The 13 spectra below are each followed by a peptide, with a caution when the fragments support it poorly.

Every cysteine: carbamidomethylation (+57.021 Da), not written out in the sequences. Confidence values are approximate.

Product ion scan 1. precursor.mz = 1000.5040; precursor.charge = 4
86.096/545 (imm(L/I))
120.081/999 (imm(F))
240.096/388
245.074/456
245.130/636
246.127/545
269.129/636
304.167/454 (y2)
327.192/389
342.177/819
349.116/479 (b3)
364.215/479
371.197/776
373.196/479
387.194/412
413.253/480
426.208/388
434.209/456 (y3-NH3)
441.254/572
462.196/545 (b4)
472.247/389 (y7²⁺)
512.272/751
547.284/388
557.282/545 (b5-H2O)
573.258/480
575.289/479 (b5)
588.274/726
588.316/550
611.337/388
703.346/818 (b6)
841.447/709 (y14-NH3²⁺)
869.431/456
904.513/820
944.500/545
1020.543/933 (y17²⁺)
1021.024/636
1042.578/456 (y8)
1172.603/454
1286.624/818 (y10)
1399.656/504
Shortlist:
1. STCLLQPTSSALVNATEWPPFVVTLDEVELIHFER [0.90]
Elemental formula: C181H280N44O56S
Neutral mass: 3997.987 Da

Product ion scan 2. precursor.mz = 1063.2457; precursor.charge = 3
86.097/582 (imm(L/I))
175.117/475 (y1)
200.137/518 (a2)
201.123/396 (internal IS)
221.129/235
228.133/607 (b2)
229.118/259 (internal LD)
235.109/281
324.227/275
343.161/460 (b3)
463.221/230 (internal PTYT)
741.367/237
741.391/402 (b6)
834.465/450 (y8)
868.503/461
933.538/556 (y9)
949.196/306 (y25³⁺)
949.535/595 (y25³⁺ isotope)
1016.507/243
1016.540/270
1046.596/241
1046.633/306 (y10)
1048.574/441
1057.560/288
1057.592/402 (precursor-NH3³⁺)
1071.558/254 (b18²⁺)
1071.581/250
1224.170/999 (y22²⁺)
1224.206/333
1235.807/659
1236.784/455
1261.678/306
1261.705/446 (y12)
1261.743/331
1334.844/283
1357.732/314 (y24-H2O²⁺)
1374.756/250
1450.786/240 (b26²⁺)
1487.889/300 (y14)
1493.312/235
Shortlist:
1. NLDIERPTYTNLNRLISQIVSSITASLR [0.90]
Elemental formula: C138H235N41O45
Neutral mass: 3186.715 Da

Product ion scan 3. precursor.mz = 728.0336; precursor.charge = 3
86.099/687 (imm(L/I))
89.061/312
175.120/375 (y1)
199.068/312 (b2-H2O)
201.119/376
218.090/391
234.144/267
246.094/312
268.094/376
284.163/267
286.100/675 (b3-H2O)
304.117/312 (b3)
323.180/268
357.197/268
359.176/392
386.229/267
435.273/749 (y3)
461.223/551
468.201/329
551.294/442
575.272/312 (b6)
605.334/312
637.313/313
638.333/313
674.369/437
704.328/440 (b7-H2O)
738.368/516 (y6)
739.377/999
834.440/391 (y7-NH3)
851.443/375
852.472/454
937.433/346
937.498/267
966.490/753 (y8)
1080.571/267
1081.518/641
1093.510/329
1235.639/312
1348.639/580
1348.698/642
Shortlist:
1. DTSLASFIPAVNDLTSDLFR [0.90]
Elemental formula: C97H152N24O33
Neutral mass: 2181.079 Da

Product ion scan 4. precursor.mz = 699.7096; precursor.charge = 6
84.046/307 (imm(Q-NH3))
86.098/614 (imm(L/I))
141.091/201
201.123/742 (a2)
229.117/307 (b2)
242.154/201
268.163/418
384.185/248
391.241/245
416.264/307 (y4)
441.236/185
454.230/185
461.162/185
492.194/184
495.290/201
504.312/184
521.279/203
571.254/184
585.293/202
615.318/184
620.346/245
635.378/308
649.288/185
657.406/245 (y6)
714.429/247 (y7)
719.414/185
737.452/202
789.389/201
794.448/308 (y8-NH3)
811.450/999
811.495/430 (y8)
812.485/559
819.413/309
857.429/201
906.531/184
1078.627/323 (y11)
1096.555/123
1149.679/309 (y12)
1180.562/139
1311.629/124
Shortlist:
1. DILATTPPPVQPPILTITCPTFGDWAQLAPAVPGLQGALR [0.60]
Neutral mass: 4192.214 Da

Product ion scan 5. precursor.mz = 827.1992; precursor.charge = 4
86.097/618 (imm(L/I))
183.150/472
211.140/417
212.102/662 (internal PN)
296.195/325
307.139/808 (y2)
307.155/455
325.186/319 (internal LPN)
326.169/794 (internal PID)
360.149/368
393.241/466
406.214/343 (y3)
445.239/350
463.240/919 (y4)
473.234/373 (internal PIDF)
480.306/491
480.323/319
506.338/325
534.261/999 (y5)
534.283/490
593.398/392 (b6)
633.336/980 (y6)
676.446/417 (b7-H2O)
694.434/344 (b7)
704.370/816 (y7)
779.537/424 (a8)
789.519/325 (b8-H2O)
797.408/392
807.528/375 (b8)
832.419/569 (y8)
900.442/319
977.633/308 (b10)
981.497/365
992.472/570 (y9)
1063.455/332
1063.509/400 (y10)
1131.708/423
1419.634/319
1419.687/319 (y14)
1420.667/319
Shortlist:
1. GLLPLVTILGLPNLPIDFPTSAACQAVAGVCK [0.90]
Elemental formula: C150H249N37O42S2
Neutral mass: 3304.768 Da

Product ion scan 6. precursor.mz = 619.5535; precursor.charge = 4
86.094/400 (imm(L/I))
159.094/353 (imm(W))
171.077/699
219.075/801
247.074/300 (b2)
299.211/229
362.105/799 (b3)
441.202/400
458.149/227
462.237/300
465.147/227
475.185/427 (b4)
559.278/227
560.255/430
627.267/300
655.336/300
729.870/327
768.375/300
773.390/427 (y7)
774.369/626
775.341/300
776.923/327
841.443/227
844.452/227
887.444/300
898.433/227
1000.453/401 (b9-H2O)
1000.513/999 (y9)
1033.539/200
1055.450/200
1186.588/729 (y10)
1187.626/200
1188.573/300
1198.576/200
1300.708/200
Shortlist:
1. DMDLTEVITGTLWNLSSHDSIK [0.90]
Elemental formula: C107H171N27O38S
Neutral mass: 2474.185 Da

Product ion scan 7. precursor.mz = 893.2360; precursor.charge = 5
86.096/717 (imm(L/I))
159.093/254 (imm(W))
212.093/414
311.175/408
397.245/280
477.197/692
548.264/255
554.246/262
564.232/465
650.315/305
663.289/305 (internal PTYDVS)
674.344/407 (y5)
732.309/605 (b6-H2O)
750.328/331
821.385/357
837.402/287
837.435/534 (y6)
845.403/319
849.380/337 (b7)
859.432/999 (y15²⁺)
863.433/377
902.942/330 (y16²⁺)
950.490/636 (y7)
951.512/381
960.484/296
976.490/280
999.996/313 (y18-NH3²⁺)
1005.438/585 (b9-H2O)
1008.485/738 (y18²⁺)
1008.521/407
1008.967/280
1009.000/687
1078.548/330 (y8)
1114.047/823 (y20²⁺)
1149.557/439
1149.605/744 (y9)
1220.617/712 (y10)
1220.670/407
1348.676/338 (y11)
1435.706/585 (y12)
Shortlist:
1. WSPTYDVSSILTSIQSLLDEPNPNSPANSQAAQLYQENKR [0.90]
Elemental formula: C194H301N53O68
Neutral mass: 4461.144 Da

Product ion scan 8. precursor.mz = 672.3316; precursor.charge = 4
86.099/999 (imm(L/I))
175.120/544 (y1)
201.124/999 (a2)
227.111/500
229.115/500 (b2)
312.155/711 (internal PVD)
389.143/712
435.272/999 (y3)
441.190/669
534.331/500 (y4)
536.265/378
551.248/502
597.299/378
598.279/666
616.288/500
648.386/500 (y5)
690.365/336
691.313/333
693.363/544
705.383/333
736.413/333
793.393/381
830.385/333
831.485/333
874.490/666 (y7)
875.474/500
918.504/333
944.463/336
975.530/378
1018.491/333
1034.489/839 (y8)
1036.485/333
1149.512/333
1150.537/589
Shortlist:
1. DLPTSPVDLVINCLDCPENVFLR [0.90]
Elemental formula: C117H188N30O38S2
Neutral mass: 2685.297 Da

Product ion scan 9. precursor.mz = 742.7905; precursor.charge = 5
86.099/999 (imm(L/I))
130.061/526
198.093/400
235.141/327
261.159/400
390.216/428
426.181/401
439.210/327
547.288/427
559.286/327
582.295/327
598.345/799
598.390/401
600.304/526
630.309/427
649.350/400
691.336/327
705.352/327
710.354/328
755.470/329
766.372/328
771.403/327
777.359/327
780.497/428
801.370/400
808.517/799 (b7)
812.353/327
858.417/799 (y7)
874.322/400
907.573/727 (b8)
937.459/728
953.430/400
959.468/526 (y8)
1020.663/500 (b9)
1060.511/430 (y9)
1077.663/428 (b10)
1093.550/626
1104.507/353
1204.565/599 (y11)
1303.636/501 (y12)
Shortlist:
1. RIQSIPLVIGQFLEAVDQNTAIVGSTTGSNYYVR [0.90]
Elemental formula: C165H265N45O52
Neutral mass: 3708.916 Da

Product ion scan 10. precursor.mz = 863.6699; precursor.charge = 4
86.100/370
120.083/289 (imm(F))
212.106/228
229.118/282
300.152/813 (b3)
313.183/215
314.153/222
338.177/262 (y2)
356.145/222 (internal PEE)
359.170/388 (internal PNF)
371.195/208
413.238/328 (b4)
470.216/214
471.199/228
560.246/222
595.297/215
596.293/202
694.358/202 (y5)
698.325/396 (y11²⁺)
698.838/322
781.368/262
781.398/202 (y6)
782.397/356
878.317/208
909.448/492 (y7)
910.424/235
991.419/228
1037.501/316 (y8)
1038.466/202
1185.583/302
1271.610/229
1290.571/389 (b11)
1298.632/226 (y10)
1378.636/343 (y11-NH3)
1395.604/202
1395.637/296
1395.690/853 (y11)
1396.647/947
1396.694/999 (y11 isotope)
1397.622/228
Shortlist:
1. DAIITCNPEEFIVEALQLPNFQQSVQEYR [0.90]
Elemental formula: C153H235N39O50S
Neutral mass: 3450.650 Da

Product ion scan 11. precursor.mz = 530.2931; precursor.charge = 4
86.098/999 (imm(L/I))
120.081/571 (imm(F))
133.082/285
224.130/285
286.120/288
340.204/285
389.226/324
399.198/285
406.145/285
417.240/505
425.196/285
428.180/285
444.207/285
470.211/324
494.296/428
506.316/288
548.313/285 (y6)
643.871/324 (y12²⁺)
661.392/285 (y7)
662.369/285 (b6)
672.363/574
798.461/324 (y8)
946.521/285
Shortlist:
1. FSSVQLLGDLLFHISGVTGK [0.90]
Elemental formula: C98H156N24O28
Neutral mass: 2117.143 Da

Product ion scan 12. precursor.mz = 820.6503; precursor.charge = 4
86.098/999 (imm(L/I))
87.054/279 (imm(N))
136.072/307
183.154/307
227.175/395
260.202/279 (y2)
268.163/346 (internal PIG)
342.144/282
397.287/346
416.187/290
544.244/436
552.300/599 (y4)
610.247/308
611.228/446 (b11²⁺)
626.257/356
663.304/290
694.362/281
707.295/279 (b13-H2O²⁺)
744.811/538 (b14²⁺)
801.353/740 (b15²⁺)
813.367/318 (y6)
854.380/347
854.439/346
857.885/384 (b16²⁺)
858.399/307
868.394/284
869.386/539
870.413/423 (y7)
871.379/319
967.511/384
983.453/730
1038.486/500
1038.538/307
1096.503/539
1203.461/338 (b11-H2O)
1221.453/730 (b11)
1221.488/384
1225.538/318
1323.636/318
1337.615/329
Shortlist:
1. SANYCHTSQGDPIGLILLGEVALGNM[Oxidation]YELK [0.90]
Elemental formula: C143H227N37O47S2
Neutral mass: 3278.572 Da

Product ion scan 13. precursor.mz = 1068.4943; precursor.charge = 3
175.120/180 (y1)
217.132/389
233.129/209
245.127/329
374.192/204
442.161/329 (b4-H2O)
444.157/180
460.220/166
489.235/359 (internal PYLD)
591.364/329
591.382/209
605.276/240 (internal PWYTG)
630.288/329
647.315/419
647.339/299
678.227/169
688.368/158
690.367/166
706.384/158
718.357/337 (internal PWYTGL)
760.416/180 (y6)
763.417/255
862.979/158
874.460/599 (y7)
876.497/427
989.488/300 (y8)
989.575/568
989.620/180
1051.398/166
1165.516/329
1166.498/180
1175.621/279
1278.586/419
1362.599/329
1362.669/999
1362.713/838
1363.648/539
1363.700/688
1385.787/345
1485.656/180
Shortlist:
1. EQSDFCPWYTGLPFIPYLDNLPNFNR [0.60]
Neutral mass: 3202.461 Da

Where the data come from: The specimen is from Homo sapiens. Deep proteome profiling of a human induced pluripotent stem cell line by single-shot LC-MS/MS on a two-meter monolithic silica C18 capillary column without prefractionation. there are no experimental groups. Sample details: strain: 414C2 induced pluripotent stem cell line; material: cells. Enzymatic digestion was performed using trypsin. MS used: TripleTOF 5600.